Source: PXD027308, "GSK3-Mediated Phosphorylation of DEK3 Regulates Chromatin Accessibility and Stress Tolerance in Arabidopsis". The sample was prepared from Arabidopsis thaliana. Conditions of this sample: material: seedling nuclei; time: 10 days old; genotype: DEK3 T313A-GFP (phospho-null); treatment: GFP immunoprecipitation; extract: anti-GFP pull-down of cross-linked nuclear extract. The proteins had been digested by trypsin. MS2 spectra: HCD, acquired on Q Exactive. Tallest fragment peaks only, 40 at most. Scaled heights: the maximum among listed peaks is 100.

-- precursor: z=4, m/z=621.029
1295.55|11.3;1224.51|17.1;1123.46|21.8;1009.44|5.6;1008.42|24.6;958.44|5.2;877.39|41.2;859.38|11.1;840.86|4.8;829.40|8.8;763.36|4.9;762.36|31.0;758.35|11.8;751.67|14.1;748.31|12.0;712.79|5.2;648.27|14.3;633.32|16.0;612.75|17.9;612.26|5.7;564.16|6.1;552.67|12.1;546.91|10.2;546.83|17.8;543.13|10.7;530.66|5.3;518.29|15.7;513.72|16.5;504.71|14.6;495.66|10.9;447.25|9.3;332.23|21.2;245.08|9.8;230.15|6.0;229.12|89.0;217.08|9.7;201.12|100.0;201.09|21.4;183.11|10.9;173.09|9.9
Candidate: VEVTKDEGQAEATN[Deamidated]MDEDADGKK (99%)
Elemental formula: C99H161N27O45S
Theoretical neutral mass: 2480.0861 Da
Share of listed intensity explained: 79%
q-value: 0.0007
Precursor neutral mass: 2480.087 Da
Stretches of unproven order: V1-E2, V3-E7, G8-Q9, G21-K23
Peak identities: internal AT = 173.09, internal AE = 201.09, a2 = 201.12, internal TN[Deamidated] = 217.08, b2 = 229.12, internal TK = 230.15, internal DE = 245.08, y3 = 332.23, y4 = 447.25, y9++ = 504.71, y5 = 518.29, y11++ = 612.75, y6 = 633.32, y12++ = 648.27, y13++ = 712.79, y14++ = 748.31, y21+++ = 751.67, y7 = 762.36, y16++ = 840.86, y8-H2O = 859.38, y8 = 877.39, y9 = 1008.42, y10 = 1123.46, y11 = 1224.51, y12 = 1295.55